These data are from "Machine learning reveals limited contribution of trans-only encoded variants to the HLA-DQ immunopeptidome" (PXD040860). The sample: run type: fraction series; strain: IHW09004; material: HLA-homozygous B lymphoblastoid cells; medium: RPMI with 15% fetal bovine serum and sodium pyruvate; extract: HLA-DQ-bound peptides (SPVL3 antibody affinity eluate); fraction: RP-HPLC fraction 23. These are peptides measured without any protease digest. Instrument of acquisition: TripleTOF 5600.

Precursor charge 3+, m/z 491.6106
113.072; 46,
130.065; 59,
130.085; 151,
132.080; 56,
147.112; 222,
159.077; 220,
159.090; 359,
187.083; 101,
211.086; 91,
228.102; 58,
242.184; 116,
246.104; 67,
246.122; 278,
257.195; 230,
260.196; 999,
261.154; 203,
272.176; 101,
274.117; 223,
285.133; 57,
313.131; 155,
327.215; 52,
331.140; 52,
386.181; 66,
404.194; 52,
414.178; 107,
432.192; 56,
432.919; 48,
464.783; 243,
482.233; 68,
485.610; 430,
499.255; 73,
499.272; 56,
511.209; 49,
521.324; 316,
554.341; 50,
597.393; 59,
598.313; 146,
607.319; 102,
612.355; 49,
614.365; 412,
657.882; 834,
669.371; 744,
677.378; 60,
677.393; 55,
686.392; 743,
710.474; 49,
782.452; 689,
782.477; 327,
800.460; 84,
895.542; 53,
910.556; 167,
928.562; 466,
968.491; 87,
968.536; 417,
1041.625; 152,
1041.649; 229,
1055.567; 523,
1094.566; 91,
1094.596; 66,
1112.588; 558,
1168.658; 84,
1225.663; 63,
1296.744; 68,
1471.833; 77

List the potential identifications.
1) TGSWIGLRNLDLK: 99%

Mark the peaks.
y1-NH3 130.085 | y1 147.112 | b2 159.077 | imm. W 159.090 | b3-H2O 228.102 | y2-H2O 242.184 | b3 246.104 | SW-CO internal 246.122 | y2 260.196 | SW internal 274.117 | GSW-H2O internal 313.131 | GLR internal 327.215 | GSW internal 331.140 | a4 404.194 | b4-H2O 414.178 | b4 432.192 | y8²⁺ 464.783 | precursor-H2O³⁺ 485.610 | y9²⁺ 521.324 | b11-H2O²⁺ 598.313 | b11²⁺ 607.319 | y10²⁺ 614.365 | y11²⁺ 657.882 | y12-H2O²⁺ 677.393 | y12²⁺ 686.392 | y8-H2O 910.556 | y8 928.562 | b9-NH3 968.491 | y9 1041.649 | y11-H2O 1296.744

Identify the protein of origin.
Low affinity immunoglobulin epsilon Fc receptor (FCER2, P06734), residues 217 to 229.

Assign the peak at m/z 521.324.
The ion y9²⁺ accounts for m/z 521.324: the last 9 residues (IGLRNLDLK), charge 2+.

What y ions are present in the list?
y1, y2, y8, y9, y10, y11 and y12.

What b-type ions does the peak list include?
b2, b3, b4 and b11.